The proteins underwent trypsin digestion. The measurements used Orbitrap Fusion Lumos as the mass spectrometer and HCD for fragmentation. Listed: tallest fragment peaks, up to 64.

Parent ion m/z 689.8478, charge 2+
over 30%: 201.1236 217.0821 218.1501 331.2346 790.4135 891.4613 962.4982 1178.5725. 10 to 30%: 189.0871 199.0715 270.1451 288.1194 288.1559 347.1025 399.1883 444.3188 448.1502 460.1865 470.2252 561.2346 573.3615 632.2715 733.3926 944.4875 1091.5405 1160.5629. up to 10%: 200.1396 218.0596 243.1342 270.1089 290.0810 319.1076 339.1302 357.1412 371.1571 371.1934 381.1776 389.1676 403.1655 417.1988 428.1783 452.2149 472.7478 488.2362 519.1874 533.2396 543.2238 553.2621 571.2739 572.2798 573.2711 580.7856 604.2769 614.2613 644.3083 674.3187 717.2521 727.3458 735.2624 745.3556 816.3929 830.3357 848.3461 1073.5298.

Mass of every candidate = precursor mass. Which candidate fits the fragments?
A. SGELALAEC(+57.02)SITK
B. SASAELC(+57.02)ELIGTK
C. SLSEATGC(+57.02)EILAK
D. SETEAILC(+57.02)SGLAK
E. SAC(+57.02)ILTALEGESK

SLSEATGC(+57.02)EILAK (C). b and y ion matches: 0 for A, 1 for B, 14 for C, 3 for D and 1 for E.

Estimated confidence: 0.99
Ion assignments: 189.0871: SE-CO internal; 199.0715: SE-H2O internal; 200.1396: y(2)-H2O; 201.1236: b(2); 217.0821: SE internal; 218.0596: GC(+57.02) internal; 218.1501: y(2); 243.1342: EI internal; 270.1089: SEA-H2O internal; 270.1451: b(3)-H2O; 288.1194: SEA internal; 288.1559: b(3); 290.0810: C(+57.02)E internal; 319.1076: TGC(+57.02) internal; 331.2346: y(3); 347.1025: GC(+57.02)E internal; 389.1676: SEAT internal; 399.1883: b(4)-H2O; 403.1655: C(+57.02)EI internal; 417.1988: b(4); 444.3188: y(4); 448.1502: TGC(+57.02)E internal; 460.1865: GC(+57.02)EI internal; 470.2252: b(5)-H2O; 472.7478: y(9)-H2O 2+; 488.2362: b(5); 571.2739: b(6)-H2O; 573.3615: y(5); 580.7856: y(11)-H2O 2+; 733.3926: y(6); 790.4135: y(7); 891.4613: y(8); 944.4875: y(9)-H2O; 962.4982: y(9); 1073.5298: y(10)-H2O; 1091.5405: y(10); 1160.5629: y(11)-H2O; 1178.5725: y(11)